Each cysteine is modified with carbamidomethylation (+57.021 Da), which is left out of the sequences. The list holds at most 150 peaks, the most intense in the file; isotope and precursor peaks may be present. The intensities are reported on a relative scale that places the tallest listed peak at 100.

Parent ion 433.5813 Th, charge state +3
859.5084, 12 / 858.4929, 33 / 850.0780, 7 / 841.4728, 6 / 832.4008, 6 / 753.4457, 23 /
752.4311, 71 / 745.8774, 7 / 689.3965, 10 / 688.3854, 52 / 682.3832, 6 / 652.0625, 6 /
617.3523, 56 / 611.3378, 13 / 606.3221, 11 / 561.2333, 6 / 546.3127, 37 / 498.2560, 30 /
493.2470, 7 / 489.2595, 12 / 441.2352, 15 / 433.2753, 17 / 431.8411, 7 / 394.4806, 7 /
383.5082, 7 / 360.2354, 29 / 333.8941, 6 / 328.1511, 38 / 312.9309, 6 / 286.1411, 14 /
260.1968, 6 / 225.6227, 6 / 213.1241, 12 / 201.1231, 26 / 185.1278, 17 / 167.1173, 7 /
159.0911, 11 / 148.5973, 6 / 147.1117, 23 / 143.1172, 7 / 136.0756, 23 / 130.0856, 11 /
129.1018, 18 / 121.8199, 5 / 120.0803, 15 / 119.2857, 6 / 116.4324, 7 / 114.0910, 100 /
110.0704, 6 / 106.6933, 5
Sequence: (+42.01)-VADIGLAAWGRK
How sure: very strong
Next best: none
Molecular formula: C59H95N17O16; Monoisotopic mass: 1297.7143 Da; Matched intensity: 60%; Species: Homo sapiens; Observed mass: 1297.722 Da
Peak assignments: 114.0910 is a1, 617.3523 is y5, 688.3854 is y6, 328.1511 is b3, 546.3127 is y4, 858.4929 is y8, 498.2560 is b5, 360.2354 is y3, 147.1117 is y1, 129.1018 is y1-H2O, 185.1278 is a2, 441.2352 is b4, 286.1411 is internal-DIG, 611.3378 is b6, 213.1241 is b2, 130.0856 is y1-NH3, 159.0911 is W immonium, 841.4728 is y8-NH3, 682.3832 is b7

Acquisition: The specimen is from Homo sapiens. Proteolytic enzyme: trypsin. Fragmentation | HCD.